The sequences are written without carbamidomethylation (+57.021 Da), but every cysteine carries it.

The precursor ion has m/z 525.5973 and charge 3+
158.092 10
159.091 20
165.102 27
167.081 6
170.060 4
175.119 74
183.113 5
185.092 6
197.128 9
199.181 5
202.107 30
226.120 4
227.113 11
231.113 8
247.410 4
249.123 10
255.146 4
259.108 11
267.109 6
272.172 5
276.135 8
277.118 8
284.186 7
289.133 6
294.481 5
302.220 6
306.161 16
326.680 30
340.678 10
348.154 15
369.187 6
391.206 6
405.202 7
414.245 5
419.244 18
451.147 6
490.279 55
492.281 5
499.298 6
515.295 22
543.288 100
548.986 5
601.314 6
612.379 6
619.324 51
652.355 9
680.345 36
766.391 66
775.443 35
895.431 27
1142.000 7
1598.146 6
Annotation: y1 +R 175.119, y2 +M 306.161, y3 +L 419.244, y4 +A 490.279, y5 +E 619.324, y6 +F 766.391, y7 +E 895.431, b4 414.245, b5 +E 543.288, b6 +H 680.345, b6++ 340.678, b7++ +E 405.202, y1-NH3 158.092, y2-NH3 289.133, y5-H2O 601.314, b2-NH3 227.113, a5 515.295, a6 652.355, int(EF-CO) 249.123, int(EF-H2O) 259.108, int(EH) 267.109, int(EF) 277.118, int(FEA) 348.154
Candidates, best first: {"SRLGEHEFEALMR": 0.99}
PTMs: none
Molecular formula: C67H107N21O21S
Precursor mass error: +1.9 ppm
Cleavages seen: 9 of 12
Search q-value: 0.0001
From protein: Beta-adducin (Add2, Q9QYB8)
Protein positions: 358-370
Measured neutral mass: 1573.770 Da

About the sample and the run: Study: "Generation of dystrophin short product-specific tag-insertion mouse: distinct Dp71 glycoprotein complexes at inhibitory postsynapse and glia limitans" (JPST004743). The sample under study is from Mus musculus. Digestion of the proteins employed trypsin. Fragment spectra were generated by HCD and measured on Q Exactive.